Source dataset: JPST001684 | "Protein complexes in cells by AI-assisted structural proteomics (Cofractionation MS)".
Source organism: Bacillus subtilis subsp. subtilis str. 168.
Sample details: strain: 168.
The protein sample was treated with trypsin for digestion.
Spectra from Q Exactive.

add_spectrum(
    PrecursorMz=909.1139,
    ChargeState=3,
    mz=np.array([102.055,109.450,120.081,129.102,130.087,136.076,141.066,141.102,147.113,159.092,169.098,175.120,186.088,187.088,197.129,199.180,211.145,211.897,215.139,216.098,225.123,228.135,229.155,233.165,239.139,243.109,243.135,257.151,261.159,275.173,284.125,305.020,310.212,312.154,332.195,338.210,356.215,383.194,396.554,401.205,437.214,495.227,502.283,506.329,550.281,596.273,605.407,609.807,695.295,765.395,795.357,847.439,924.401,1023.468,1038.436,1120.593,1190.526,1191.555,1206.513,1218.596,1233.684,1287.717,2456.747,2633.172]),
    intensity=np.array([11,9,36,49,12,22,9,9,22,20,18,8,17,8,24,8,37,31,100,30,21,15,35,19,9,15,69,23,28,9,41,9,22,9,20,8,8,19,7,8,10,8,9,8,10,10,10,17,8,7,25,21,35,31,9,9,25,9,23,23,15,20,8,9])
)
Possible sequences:
#1 ELLNTLADHLLANTPADVEEAM(diox)GQK (prob. 40%)
Measured neutral mass: 2724.320 Da
Peak annotations: a2 at 215.139, b2 at 243.135, y1-18 at 129.102, internal PAD at 284.125, y11 at 1206.513, y1 at 147.113, b2-18 at 225.123, y3 at 332.195, b12-17 at 1287.717, internal PADV at 383.194, b11 at 1233.684, y1-17 at 130.087, a1 at 102.055, internal LADH at 437.214, y2 at 275.173, b10 at 1120.593, y9 at 1038.436, y6 at 695.295, y4 at 495.227, b3-18 at 338.210, b3 at 356.215, internal TLAD at 401.205